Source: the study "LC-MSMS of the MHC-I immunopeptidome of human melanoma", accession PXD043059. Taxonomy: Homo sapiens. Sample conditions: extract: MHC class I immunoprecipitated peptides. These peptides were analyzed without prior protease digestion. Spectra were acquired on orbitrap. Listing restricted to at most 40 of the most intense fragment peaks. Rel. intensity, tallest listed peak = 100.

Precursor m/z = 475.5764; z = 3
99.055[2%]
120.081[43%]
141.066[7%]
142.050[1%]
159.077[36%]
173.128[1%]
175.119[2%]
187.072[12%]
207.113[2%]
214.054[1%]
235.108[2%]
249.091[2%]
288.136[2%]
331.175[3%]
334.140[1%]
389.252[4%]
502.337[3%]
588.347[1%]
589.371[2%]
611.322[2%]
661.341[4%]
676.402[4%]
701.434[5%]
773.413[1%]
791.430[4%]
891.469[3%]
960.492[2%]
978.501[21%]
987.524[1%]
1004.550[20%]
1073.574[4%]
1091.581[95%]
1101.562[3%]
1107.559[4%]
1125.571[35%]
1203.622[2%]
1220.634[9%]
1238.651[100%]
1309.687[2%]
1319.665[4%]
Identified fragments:
* 389.25 = y3 +TRL
* 502.34 = y4 +I
* 589.37 = y5 +S
* 676.40 = y6 +S
* 791.43 = y7 +D
* 1004.55 = y9 +GR
* 1091.58 = y10 +S
* 1238.65 = y11 +F
* 1309.69 = y12 +A
* 187.07 = b2 +DA
* 334.14 = b3 +F
* 773.41 = y7-H2O
* 987.52 = y9-NH3
* 1073.57 = y10-H2O
* 1220.63 = y11-H2O
* 611.32 = y11-NH3++
* 159.08 = a2
* 207.11 = FS-CO internal
* 235.11 = FS internal
* 120.08 = imm(F)
Suggested sequence: DAFSGRDSSITRL (very high)
Mods: none
Elemental formula: C59H97N19O22
Theoretical neutral mass: 1423.7056 Da
Intensity explained: 77%
Cleavages seen: 9 of 12
Protein's organism: Homo sapiens
Observed mass: 1423.707 Da